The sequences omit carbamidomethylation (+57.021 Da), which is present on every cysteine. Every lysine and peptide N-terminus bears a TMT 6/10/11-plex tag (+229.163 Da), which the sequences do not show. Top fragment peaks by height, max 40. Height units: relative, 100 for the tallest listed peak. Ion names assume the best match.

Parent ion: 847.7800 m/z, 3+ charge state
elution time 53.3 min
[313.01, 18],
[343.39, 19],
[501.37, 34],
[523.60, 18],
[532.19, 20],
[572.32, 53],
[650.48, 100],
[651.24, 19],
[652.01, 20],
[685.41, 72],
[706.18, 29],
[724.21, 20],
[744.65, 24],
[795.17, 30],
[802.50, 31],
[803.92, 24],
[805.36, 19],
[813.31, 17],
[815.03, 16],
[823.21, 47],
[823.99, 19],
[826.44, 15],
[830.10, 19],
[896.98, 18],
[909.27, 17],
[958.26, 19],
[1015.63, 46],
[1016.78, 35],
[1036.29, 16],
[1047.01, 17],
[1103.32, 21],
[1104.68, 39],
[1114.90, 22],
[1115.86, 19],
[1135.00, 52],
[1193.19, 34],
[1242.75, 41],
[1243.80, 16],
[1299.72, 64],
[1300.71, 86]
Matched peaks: 532.19 = y4, 909.27 = y7 +DYV, 1103.32 = y9 +GH, 1299.72 = y11 +PV, 650.48 = y11(2+), 501.37 = b3 +SLA, 572.32 = b4 +A, 685.41 = b5 +L, 343.39 = b5(2+), 1015.63 = b8 +QSD, 1114.90 = b9 +V, 1242.75 = b10 +Q, 1135.00 = b19(2+), 813.31 = b6 or y14-NH3(2+), 1016.78 = b8 M+1, 1115.86 = b9 M+1, 1243.80 = b10 M+1
Possible peptides: {"SLAALQSDVQPVGHDYVEEVR": "99%"}
PTMs: only the fixed ones
Molecular formula: C108[13C]4H178N29[15N]O37
Theoretical neutral mass: 2540.3074 Da
Precursor mass error: +4.2 ppm
Matched intensity: 52%
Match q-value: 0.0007
From protein: Zinc finger RNA-binding protein (ZFR, Q96KR1)
Location: 553-573
Neutral mass: 2540.318 Da
Stretches of unproven order: S1-A3, Q6-D8, P11-V12, G13-H14, D15-V17, V20-R21

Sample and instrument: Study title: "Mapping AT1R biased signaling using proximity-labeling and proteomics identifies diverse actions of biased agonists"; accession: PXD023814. Species sampled: Homo sapiens. Sample details: material: cells (streptavidin-enriched proximity-labeled proteins); genotype: doxycycline-inducible AT1R-APEX overexpression; extract: biotin-streptavidin enrichment; method: TMT multiplexed labeling, Orbitrap. Digestion: trypsin. Fragmentation by CID. MS2 resolution: low (0.5 m/z tolerance).